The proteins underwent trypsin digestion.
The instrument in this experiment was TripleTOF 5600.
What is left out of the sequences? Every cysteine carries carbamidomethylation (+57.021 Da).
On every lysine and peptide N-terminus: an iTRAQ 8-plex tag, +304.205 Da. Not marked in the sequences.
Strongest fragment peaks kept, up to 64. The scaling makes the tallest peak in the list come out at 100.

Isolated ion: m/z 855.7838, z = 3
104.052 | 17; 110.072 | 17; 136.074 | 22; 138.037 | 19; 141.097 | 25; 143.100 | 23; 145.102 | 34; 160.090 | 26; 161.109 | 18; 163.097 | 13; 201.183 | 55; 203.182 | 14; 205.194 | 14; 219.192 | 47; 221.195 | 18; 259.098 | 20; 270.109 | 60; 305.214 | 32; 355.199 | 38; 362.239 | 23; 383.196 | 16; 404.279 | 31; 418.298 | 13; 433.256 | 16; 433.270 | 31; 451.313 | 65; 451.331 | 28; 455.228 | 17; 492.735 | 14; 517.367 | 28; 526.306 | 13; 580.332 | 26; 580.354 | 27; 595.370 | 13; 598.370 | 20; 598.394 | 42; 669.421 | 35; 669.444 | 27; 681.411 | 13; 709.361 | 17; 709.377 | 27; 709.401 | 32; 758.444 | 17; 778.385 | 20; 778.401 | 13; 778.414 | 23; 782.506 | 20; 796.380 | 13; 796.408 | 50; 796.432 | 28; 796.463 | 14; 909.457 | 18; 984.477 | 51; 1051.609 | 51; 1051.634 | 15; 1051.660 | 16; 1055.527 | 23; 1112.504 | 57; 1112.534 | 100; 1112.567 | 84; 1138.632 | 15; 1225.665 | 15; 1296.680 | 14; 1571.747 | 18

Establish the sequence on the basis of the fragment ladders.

The uncharged mass of the precursor at m/z 855.7838 (3+) is 2564.330 Da.

y ions in order from the C-terminus, measured from water plus a proton (19.018):
y1 451.313: +432.295 = K(+304.21)
y2 598.394: +147.081 = F
y3 669.421: +71.027 = A
y4 782.506: +113.085 = L/I
y 1051.609: +269.103 = a gap, not read here
y 1138.632: +87.023 = S
Step from the last y ion to MH+: 1426.70 = a gap, not read here

b series, N-terminal residue first, counted from a proton (1.007):
b1 362.239: +361.232 = G with the terminal +304.21
b2 433.270: +71.031 = A
b3 580.332: +147.062 = F
b4 709.377: +129.045 = E
b5 796.408: +87.031 = S
b7 984.477: +188.069 = a gap (could be G + M, or S + T, in either order)
b8 1055.527: +71.050 = A
b9 1112.534: +57.007 = G

Between the cleavages of b 1112.534 and y 1138.632, by the precursor mass: 315.18 = a gap, not read here

Together the steps give GAFES{188.069}AG{315.18}S{269.103}LAFK, with each open stretch written as its mass. I and L are not distinguished.

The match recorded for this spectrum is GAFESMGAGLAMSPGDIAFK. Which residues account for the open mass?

MG accounts for the 188.069 gap (calc. 188.062).
LAM accounts for the 315.18 gap (calc. 315.162).
PGD accounts for the 269.103 gap (calc. 269.101).
Calculated mass 2564.323 Da; observed 2564.330 Da.

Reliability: 0.99
Explained peaks:
ion	m/z
immonium M	104.052
int PGD	270.109
whole tag	305.214
b(1)	362.239
b(2)	433.270
y(1)	451.313
y(7)^2	526.306
b(3)	580.332
y(2)	598.394
y(3)	669.421
b(4)	709.377
b(5)-H2O	778.401
y(4)	782.506
b(5)	796.408
b(6)-H2O	909.457
b(7)	984.477
y(7)	1051.609
b(8)	1055.527
b(9)	1112.534
y(8)	1138.632
b(11)	1296.680